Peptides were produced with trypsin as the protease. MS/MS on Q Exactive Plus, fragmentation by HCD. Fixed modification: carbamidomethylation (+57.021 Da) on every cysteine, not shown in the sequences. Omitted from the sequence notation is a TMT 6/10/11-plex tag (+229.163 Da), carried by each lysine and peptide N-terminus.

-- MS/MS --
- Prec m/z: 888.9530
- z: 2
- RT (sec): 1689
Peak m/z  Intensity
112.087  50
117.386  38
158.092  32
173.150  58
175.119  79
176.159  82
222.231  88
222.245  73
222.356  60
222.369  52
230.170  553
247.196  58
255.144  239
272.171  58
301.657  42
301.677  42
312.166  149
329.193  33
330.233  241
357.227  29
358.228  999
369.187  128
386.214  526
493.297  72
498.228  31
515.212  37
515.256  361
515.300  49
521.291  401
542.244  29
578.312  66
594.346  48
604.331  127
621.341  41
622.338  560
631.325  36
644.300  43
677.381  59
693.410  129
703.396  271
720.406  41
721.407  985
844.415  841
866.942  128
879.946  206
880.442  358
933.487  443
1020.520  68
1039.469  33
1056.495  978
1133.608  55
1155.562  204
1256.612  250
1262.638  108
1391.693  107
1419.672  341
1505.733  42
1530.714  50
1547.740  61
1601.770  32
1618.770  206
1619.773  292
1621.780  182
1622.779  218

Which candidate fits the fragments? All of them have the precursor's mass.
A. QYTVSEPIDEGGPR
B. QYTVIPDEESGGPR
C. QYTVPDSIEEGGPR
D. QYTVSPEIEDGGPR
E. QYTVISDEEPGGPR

C: QYTVPDSIEEGGPR. Tally of matched b and y ions: 16 for A, 14 for B, 21 for C, 14 for D and 14 for E.

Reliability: 99%
Fragment annotation:
* 112.087 = immonium R-NH3
* 158.092 = y1-NH3
* 175.119 = y1
* 230.170 = tag ion
* 255.144 = y2-NH3
* 272.171 = y2
* 312.166 = y3-NH3
* 329.193 = y3
* 330.233 = a1
* 358.228 = b1
* 369.187 = y4-NH3
* 386.214 = y4
* 493.297 = a2
* 498.228 = y5-NH3
* 515.256 = y5
* 521.291 = b2
* 542.244 = PDSIE internal
* 594.346 = a3
* 604.331 = b3-H2O
* 622.338 = b3
* 644.300 = y6
* 693.410 = a4
* 703.396 = b4-H2O
* 721.407 = b4
* 844.415 = y8
* 879.946 = precursor-H2O^2
* 880.442 = precursor-NH3^2
* 933.487 = b6
* 1020.520 = b7
* 1039.469 = y10-NH3
* 1056.495 = y10
* 1133.608 = b8
* 1155.562 = y11
* 1256.612 = y12
* 1262.638 = b9
* 1391.693 = b10
* 1419.672 = y13
* 1505.733 = b12